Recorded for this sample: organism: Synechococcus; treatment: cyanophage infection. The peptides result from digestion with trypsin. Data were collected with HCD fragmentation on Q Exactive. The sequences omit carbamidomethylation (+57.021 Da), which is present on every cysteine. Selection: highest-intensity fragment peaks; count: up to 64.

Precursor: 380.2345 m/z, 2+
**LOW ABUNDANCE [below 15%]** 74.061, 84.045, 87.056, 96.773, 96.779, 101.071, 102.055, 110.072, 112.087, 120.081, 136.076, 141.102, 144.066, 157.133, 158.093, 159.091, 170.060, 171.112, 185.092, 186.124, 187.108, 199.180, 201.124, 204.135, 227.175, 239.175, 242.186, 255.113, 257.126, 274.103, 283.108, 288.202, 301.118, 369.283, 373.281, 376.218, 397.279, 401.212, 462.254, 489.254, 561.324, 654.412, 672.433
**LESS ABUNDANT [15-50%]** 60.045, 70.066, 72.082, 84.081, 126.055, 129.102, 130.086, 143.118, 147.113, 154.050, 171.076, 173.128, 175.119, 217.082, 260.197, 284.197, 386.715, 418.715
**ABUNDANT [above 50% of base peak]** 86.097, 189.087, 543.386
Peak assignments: y1 = 147.11 | y2 = 260.20 | y3 = 373.28 | y5 = 543.39 | y6 = 672.43 | b2 = 217.08 | b3 = 274.10 | y1-H2O = 129.10 | y1-NH3 = 130.09 | y2-H2O = 242.19 | y6-H2O = 654.41 | a1 = 60.05 | a2 = 189.09 | internal-GL-CO = 143.12 | internal-GL = 171.11 | internal-LL-CO = 199.18 | internal-LL = 227.18 | internal-GLL = 284.20 | internal-GLLL = 397.28 | immonium E-H2O = 84.05 | immonium K-NH3 = 84.08 | immonium L/I = 86.10 | immonium E = 102.06
Sequence: SEGLLLK
Probability: 99%
Mods: none
Formula: C34H62N8O11
Calculated mass: 758.4538 Da
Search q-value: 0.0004
Residues the ladder does not order: none